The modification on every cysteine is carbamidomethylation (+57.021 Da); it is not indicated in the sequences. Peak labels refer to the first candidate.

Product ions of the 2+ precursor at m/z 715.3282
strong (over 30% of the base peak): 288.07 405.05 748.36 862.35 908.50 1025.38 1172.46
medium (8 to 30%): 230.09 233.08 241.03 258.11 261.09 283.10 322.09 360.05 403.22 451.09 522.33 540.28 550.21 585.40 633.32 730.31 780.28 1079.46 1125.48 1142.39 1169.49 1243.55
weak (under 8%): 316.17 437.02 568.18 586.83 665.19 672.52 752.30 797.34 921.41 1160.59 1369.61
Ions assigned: 288.07 y2 +LR, 403.22 y3 +D, 633.32 y5 +TE, 748.36 y6 +D, 862.35 y7 +N, 1025.38 y8 +Y, 1172.46 y9 +F, 586.83 y9(2+), 1243.55 y10 +A, 258.11 b2 +WA, 405.05 b3 +F, 568.18 b4 +Y, 797.34 b6 +ND, 1142.39 b9 +TED, 730.31 y6-H2O, 241.03 b2-NH3, 550.21 b4-H2O, 665.19 b5-NH3, 780.28 b6-NH3, 230.09 a2, 540.28 a4
Top candidate: WAFYNDTEDLR (prob. 0.99)
Mods: none | Formula: C65H88N16O21 | Matched intensity: 71% | Bonds covered: 8 of 10 | Precursor neutral mass: 1428.642 Da | Order taken from the database: T7-E8, L10-R11

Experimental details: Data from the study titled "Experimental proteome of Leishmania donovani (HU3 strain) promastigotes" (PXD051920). The material is from Leishmania donovani. Experimental condition: strain: HU3; material: promastigote cells; time: mid-logarithmic growth phase; medium: RPMI with 10% fetal bovine serum and hemin. Digestion of the proteins employed trypsin. Tandem mass spectra were obtained on LTQ Orbitrap Velos. Fragment m/z values are accurate only to about 0.5.